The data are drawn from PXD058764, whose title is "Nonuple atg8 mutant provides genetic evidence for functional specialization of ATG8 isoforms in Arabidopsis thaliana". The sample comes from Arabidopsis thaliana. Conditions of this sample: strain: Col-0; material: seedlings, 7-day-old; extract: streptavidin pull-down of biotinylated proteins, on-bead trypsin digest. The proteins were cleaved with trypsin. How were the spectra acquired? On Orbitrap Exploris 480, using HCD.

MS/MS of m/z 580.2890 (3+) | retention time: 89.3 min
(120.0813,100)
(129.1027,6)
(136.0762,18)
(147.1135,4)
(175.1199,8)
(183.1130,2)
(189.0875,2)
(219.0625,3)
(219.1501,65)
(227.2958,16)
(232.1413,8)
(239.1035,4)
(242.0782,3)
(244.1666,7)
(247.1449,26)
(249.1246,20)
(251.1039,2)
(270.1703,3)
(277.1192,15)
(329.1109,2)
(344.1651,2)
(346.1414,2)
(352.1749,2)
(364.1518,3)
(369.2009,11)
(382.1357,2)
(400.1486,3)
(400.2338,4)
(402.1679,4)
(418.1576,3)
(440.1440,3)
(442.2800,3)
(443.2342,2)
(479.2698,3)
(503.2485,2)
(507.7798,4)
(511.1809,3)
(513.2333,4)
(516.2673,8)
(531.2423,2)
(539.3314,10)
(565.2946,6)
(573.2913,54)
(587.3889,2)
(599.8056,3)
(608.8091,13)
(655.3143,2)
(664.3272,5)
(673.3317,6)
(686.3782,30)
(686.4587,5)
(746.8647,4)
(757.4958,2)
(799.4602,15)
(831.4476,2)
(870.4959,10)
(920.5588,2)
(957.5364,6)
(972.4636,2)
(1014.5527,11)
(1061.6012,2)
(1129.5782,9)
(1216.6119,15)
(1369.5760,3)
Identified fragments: [(175.12, "y1"), (232.14, "y2"), (369.20, "y3"), (516.27, "y4"), (573.29, "y5"), (686.38, "y6"), (799.46, "y7"), (400.23, "y7++"), (870.50, "y8"), (957.54, "y9"), (479.27, "y9++"), (1014.55, "y10"), (507.78, "y10++"), (1129.58, "y11"), (565.29, "y11++"), (1216.61, "y12"), (608.81, "y12++"), (673.33, "y13++"), (746.86, "y14++"), (247.14, "b2"), (352.17, "y3-NH3"), (599.81, "y12-H2O++"), (664.33, "y13-H2O++"), (219.15, "a2"), (249.12, "internal FE-CO"), (277.12, "internal FE"), (346.14, "internal FES-H2O"), (364.15, "internal FES"), (120.08, "imm F")]
Candidate sequences:
1. FVFESN(deam)GSALIGFHGR, probability 99%
PTMs: deamidation on N6
Formula: C80H115N21O23
Share of listed intensity explained: 77%
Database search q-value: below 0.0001
Order not fixed by the main ion series: F1-V2